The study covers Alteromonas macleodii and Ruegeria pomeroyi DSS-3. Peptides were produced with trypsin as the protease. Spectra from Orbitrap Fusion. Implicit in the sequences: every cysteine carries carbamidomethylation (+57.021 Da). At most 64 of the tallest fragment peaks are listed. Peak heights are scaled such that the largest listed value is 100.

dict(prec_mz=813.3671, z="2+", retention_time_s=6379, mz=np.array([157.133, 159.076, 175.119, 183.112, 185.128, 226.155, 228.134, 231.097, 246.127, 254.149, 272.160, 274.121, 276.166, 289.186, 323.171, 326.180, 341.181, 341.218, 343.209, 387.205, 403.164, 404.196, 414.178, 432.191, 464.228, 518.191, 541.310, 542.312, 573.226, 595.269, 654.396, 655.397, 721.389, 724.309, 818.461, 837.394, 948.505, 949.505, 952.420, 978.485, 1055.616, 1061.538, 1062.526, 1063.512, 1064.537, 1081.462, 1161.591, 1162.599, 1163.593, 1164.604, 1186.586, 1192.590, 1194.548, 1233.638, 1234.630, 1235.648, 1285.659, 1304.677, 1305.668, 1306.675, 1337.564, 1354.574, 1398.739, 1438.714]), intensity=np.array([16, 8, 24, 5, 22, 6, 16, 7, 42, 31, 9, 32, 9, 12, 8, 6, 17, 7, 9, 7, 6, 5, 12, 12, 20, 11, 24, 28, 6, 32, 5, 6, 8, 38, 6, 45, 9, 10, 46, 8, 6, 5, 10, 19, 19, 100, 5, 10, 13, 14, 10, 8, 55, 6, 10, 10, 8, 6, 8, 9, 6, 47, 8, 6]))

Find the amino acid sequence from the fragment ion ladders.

With m/z 813.3671 and charge 2+, the precursor has a neutral mass of 1624.720 Da.

y series from the C-terminal end, starting value H2O + H+ (19.018):
y1 175.119: +156.101 = R
y2 276.166: +101.047 = T
y4 464.228: +188.062 = perhaps G + M, or S + T (order unknown)
y5 595.269: +131.041 = M
y6 724.309: +129.040 = E
y7 837.394: +113.085 = L/I
y8 952.420: +115.026 = D
y9 1081.462: +129.042 = E
y10 1194.548: +113.086 = L/I
y11 1354.574: +160.026 = C(+57.02)
Step from the last y ion to MH+: 271.15 = a stretch that the mass alone does not identify

From a start of one proton (1.007), the b ions read from the N-terminal end:
b2 159.076: +158.069 = perhaps A + S, or G + T (order unknown)
b3 272.160: +113.084 = L/I
b4 432.191: +160.031 = C(+57.02)

That gives {158.069}LCLEDLEM{188.062}TR; these steps do not settle the rest. Any L could be I.

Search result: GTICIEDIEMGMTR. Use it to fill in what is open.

158.069 = GT (calculated 158.069)
188.062 = GM (calculated 188.062)
Peptide mass: 1624.726 Da (calculated).

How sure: 99%
Labelled peaks: 159.076 [b2] | 175.119 [y1] | 246.127 [internal IC-CO] | 254.149 [b3-H2O] | 272.160 [b3] | 274.121 [internal IC] | 276.166 [y2] | 387.205 [internal ICI] | 403.164 [internal CIE] | 404.196 [a4] | 414.178 [b4-H2O] | 432.191 [b4] | 464.228 [y4] | 518.191 [internal CIED] | 595.269 [y5] | 724.309 [y6] | 837.394 [y7] | 952.420 [y8] | 1081.462 [y9] | 1194.548 [y10] | 1354.574 [y11]